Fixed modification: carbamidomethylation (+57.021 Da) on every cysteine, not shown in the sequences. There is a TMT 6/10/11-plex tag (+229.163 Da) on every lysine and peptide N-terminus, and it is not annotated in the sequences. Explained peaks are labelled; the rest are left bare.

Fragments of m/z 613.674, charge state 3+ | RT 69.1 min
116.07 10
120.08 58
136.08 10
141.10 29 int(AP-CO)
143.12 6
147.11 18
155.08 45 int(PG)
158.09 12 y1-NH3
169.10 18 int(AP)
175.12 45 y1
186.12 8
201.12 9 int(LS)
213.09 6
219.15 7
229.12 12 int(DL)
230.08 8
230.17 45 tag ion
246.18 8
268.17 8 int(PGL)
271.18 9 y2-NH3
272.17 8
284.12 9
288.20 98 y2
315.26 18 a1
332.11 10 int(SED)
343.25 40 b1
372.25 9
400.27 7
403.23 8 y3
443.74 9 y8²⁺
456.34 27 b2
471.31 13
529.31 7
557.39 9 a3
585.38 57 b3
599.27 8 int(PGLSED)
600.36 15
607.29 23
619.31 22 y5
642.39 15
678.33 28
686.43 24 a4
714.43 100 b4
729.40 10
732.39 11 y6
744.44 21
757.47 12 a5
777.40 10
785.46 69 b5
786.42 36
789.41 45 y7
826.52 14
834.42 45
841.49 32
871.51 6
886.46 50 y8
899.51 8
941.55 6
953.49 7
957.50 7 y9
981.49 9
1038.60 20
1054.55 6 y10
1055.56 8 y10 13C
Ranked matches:
1) IIEEAPAPGLSEDLR 99%
PTMs: only the fixed ones; Formula: C78[13C]4H136N19[15N]O27; Theoretical neutral mass: 1837.9988 Da; Explained intensity: 64%; Organism: Drosophila melanogaster; Precursor neutral mass: 1838.000 Da; Order taken from the database: S11-E12

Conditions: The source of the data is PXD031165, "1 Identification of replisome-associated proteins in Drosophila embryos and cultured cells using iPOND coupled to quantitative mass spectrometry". The origin of the sample is Drosophila melanogaster. EdU pulse (about 10 min) or thymidine chase (30 min), formaldehyde fixation, click biotinylation, streptavidin capture; trypsin digestion, TMT10plex labelling, MudPIT LC-MS/MS on Exploris 480 (embryos) or Q Exactive HF (S2 cells), Proteome Discoverer search results. Conditions of this sample: extract: iPOND streptavidin pull-down of EdU-labelled nascent chromatin; multiplexed conditions: EdU pulse and thymidine chase replicates. The protease here was trypsin. The fragments were produced by HCD.